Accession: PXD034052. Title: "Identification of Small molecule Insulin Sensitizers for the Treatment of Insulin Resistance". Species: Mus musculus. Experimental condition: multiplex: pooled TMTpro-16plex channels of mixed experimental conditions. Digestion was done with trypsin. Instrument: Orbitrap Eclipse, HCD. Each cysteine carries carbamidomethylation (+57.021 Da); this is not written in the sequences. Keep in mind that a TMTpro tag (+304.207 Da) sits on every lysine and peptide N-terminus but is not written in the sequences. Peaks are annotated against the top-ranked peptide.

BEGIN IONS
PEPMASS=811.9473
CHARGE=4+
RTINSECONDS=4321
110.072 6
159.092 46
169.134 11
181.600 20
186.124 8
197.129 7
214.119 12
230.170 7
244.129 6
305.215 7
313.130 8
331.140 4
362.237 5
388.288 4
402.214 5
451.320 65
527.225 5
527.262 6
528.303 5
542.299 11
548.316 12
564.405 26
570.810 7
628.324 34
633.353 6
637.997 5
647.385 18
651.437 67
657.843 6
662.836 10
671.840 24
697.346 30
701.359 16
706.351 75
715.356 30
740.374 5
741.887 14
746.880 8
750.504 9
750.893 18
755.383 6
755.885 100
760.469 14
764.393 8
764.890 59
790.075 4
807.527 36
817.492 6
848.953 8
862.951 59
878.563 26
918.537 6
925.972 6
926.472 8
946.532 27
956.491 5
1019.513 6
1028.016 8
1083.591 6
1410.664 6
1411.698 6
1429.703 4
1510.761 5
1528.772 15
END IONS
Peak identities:
- y1, 451.320
- y2, 564.405
- y3, 651.437
- y4, 750.504
- y5, 807.527
- y6, 878.563
- b1, 362.237
- b2, 548.316
- b3, 647.385
- b4, 760.469
- b5, 817.492
- b6, 946.532
- b7, 1083.591
- b7 2+, 542.299
- b8 2+, 570.810
- b9 2+, 628.324
- b10 2+, 671.840
- b11, 1429.703
- b11 2+, 715.356
- b12, 1528.772
- b12 2+, 764.890
- b14 2+, 862.951
- b17 2+, 1028.016
- b10-H2O 2+, 662.836
- b11-H2O, 1411.698
- b11-H2O 2+, 706.351
- b12-H2O, 1510.761
- b12-H2O 2+, 755.885
- a6, 918.537
- internal VP-CO, 169.134
- internal VN-CO, 186.124
- internal VP, 197.129
- internal VN, 214.119
- internal SGV, 244.129
- internal WSG-H2O, 313.130
- internal WSG, 331.140
- internal PVWSG, 527.262
- immonium H, 110.072
- immonium W, 159.092
- tag ion, 305.215
Rank 1: GWVLGEHGDSSVPVWSGVNVAGVSLK (almost certain, 99%)
Modifications: only the fixed ones | Elemental formula: C135[13C]14H232N34[15N]4O42 | Precursor mass error: +2.0 ppm | Explained intensity: 81% | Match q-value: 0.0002 | Protein: L-lactate dehydrogenase A chain (Ldha, P06151) | Location: 187-212 | Organism: Mus musculus | Peptide ends: one end was not made by the enzyme